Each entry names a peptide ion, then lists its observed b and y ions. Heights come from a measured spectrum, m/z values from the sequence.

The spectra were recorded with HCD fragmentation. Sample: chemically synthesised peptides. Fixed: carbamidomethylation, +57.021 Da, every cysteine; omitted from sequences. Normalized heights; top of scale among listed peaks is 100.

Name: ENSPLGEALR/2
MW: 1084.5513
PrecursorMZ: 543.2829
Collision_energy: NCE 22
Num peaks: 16
175.12 13 y_1+
244.09 25 b_2+
288.20 11 y_2+
331.12 25 b_3+
359.24 37 y_3+
378.22 92 y_7++
421.74 41 y_8++
478.76 3 y_9++
488.28 14 y_4+
541.26 3 b_5+
545.30 100 y_5+
658.39 17 y_6+
727.33 2 b_7+
755.44 93 y_7+
842.47 37 y_8+
911.45 1 b_9+

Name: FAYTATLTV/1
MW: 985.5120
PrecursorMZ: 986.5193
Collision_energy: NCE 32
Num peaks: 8
219.11 100 b_2+
219.13 46 y_2+
382.18 91 b_3+
483.22 73 b_4+
554.26 40 b_5+
655.31 37 b_6+
768.39 15 b_7+
869.44 12 b_8+

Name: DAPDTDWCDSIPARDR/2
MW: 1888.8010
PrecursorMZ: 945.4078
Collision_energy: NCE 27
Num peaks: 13
175.12 10 y_1+
290.15 2 y_2+
614.34 4 y_5+
638.30 57 y_10++
746.34 33 y_12++
803.85 3 y_13++
814.45 12 y_7+
852.38 13 y_14++
887.89 100 y_15++
961.34 2 b_8+
1076.36 4 b_9+
1600.67 2 b_14+
1715.70 5 b_15+

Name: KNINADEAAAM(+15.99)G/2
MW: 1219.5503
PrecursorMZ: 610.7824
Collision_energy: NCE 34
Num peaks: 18
223.07 100 y_2+
243.15 5 b_2+
294.11 35 y_3+
328.67 2 b_6++
356.23 8 b_3+
365.15 5 y_4+
393.19 8 b_7++
428.71 23 b_8++
436.19 2 y_5+
464.23 16 b_9++
470.27 4 b_4+
499.75 3 b_10++
541.31 9 b_5+
656.34 11 b_6+
785.38 23 b_7+
856.42 43 b_8+
927.45 48 b_9+
998.49 44 b_10+

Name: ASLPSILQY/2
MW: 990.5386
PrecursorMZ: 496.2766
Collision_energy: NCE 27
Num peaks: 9
159.08 9 b_2+
182.08 100 y_1+
310.14 21 y_2+
369.21 9 b_4+
423.22 18 y_3+
569.33 27 b_6+
682.41 8 b_7+
720.39 65 y_6+
810.47 7 b_8+

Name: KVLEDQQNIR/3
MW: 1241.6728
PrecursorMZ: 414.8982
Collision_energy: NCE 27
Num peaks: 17
175.12 43 y_1+
201.63 2 y_3++
228.17 13 b_2+
265.66 3 y_4++
288.20 33 y_2+
329.69 1 y_5++
341.25 35 b_3+
357.20 4 b_6++
402.25 100 y_3+
470.30 20 b_4+
478.25 2 b_8++
530.30 76 y_4+
585.32 36 b_5+
658.36 4 y_5+
713.38 18 b_6+
773.39 3 y_6+
841.44 3 b_7+